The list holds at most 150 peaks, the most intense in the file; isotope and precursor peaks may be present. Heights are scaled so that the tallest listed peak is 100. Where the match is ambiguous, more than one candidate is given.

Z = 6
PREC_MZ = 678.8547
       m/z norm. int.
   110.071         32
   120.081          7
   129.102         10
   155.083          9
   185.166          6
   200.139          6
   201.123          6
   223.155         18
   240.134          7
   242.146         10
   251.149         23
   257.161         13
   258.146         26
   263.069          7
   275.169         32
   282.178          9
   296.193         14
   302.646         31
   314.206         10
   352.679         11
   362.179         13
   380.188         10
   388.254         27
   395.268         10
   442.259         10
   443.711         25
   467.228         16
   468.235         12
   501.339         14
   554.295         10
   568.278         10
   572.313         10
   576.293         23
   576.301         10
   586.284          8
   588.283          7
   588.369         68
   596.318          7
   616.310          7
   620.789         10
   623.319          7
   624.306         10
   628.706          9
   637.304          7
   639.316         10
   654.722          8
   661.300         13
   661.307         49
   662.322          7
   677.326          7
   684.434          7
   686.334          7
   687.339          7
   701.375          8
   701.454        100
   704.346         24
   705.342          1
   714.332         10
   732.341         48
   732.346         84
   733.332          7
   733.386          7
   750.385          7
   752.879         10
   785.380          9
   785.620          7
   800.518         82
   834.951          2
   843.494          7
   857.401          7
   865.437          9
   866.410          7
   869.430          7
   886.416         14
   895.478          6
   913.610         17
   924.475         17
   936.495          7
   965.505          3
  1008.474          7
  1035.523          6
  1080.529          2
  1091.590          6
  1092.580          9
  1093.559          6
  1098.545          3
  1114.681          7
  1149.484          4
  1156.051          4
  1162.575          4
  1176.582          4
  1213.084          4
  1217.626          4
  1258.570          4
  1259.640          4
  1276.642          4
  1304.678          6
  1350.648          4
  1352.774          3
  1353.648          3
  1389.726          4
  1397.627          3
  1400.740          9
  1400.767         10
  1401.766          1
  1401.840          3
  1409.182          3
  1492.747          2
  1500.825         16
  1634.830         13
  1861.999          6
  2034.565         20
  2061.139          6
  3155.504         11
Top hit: HLESHGAPGPSTSLKENQHLDSQKLDM(ox)SNIVLSLIQK
Confidence: 0.99
Mods: oxidation on M27
Elemental formula: C174H287N51O59S
Monoisotopic mass: 4067.0746 Da
Precursor error: +2.4 ppm
Explained intensity: 56%
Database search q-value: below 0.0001
Source protein: A-kinase anchoring protein 4 (AKAP4, A0A286ZWH7)
Species: Sus scrofa
Neutral mass: 4067.085 Da
Order not fixed by the main ion series: H1-L2, P8-G9, P10-T12, E16-Q18, L20-M27, S28-N29, Q36-K37
Marked peaks:
immonium H 110.071
y1-H2O 129.102
int(SL) 201.123
a2 223.155
b2 251.149
y2-H2O 257.161
y2-NH3 258.146
int(DM(ox)) 263.069
y2 275.169
b5++ 302.646
int(LSL) 314.206
b3-H2O 362.179
b3 380.188
y3 388.254
b9++ 443.711
b4 467.228
y4 501.339
b12++ 586.284
y5 588.369
b13-H2O++ 620.789
b18+++ 624.306
b6 661.307
y6-NH3 684.434
b14++ 686.334
y6 701.454
a7 704.346
b7-H2O 714.332
b7 732.341
y19+++ 733.386
b15++ 750.385
y7 800.518
b9 886.416
y8 913.610
y17-H2O++ 965.505
y10 1114.681
b13 1258.570
y22-NH3++ 1276.642
b14-H2O 1353.648
y18 2061.139
b29 3155.504

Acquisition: Sample origin: Sus scrofa domesticus. Experimental condition: material: spermatozoa. Proteins were proteolysed with trypsin. What were the spectra measured on? TripleTOF 5600.